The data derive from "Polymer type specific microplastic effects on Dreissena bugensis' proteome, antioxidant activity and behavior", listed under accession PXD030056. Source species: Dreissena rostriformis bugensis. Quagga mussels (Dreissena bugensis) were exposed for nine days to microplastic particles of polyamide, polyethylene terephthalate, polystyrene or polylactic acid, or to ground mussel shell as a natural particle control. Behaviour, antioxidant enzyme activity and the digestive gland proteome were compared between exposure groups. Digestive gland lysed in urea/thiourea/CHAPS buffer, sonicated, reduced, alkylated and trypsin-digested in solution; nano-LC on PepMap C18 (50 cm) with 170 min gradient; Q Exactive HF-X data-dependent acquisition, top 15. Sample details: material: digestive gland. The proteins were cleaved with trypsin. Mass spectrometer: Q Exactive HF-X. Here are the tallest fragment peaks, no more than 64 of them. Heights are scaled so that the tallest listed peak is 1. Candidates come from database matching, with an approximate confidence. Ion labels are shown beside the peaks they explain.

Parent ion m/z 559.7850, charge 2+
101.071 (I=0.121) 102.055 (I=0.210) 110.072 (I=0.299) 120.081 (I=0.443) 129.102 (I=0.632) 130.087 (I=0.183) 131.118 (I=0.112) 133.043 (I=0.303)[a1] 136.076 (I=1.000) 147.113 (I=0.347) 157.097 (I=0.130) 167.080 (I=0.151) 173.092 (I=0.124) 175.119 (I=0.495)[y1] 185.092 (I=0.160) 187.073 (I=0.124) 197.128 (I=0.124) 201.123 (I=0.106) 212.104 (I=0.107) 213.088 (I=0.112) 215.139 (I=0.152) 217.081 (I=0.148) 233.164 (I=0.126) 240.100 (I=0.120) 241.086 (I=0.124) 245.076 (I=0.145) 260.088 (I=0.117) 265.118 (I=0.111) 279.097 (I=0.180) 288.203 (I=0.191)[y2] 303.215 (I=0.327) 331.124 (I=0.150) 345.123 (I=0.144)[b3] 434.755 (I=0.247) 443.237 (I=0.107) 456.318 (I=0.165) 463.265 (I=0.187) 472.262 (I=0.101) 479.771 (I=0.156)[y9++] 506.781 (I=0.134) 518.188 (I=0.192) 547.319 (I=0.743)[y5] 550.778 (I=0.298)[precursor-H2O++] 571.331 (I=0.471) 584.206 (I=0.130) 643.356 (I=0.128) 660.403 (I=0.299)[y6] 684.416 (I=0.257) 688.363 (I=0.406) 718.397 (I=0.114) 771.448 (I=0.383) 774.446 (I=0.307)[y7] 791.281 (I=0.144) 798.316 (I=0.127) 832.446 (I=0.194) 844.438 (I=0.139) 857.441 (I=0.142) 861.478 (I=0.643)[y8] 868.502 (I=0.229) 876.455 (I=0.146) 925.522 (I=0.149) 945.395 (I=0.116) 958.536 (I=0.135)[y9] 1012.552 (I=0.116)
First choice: C(+57.02)PSNLGTTLR
Reliability: secure
Modifications: carbamidomethylation on C1; Monoisotopic mass: 1117.5550 Da; Precursor error: +0.4 ppm; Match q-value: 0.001; Neutral mass: 1117.555 Da